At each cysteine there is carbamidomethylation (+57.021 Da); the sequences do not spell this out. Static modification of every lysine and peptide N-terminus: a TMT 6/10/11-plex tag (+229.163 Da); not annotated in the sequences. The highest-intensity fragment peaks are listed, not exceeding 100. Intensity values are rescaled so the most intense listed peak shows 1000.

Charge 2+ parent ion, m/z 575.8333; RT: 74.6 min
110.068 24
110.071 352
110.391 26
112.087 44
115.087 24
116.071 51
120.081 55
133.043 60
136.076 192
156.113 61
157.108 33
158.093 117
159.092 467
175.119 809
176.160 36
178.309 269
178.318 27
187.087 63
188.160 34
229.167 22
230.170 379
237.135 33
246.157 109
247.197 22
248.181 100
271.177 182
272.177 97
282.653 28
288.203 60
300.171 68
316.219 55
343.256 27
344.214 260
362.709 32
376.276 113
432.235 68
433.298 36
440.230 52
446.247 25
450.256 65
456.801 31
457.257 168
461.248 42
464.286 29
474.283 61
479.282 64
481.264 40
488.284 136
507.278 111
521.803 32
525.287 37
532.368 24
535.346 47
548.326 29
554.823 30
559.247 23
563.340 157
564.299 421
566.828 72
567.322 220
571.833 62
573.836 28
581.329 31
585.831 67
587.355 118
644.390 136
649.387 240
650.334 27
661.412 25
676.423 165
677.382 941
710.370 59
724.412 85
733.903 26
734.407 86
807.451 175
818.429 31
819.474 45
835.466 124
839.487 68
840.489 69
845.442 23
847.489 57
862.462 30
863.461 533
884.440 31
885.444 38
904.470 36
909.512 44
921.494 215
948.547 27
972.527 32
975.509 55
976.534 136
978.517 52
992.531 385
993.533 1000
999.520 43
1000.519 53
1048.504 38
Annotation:
y1 +R	175.119
y2 +L	288.203
y3 +W	474.283
y5 +GI	644.390
y6 +Y	807.451
b1 +N	344.214
b2 +Y	507.278
b3 +G	564.299
b4 +I	677.382
b5 +W	863.461
y1-H2O	157.108
y1-NH3	158.093
y2-NH3	271.177
y3-NH3	457.257
a1	316.219
a2	479.282
a4	649.387
a5	835.466
precursor-H2O++	566.828
precursor-NH3++	567.322
int. IW-CO	272.177
int. IW	300.171
immonium R-NH3	112.087
immonium Y	136.076
immonium W	159.092
cleaved tag	230.170
Matches:
- NYGIWLR (0.99)
Modified residues: only the fixed ones; Formula: C52[13C]4H84N13[15N]O12; Monoisotopic mass: 1149.6498 Da; Share of listed intensity explained: 51%; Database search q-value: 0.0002; Order taken from the database: none
Probable second peptide in the scan: YGILYCHVIEAR/3 at m/z 574.98, with y2 246.157, b2 450.256, y4 488.284, b3 563.340, y5 587.355, b4 676.423, y6 724.412, b5 839.487, y7 884.440, b6 999.520

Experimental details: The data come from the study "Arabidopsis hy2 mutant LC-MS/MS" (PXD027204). The sample was sourced from Arabidopsis thaliana. Seedlings lysed in urea/SDS buffer, FASP digestion, TMT6 labelling, offline pre-fractionation on Ultimate 3000, nano-LC-MS/MS on Orbitrap Fusion Lumos with EASY-nLC; Proteome Discoverer 2.1 and Scaffold Q+. The sample: strain: Col-4; material: seedlings; genotype: wild type; medium: half-strength Murashige and Skoog, 1% sucrose, agar; fraction: 5. The proteins underwent trypsin digestion. Which instrument and fragmentation? Orbitrap Fusion Lumos and HCD.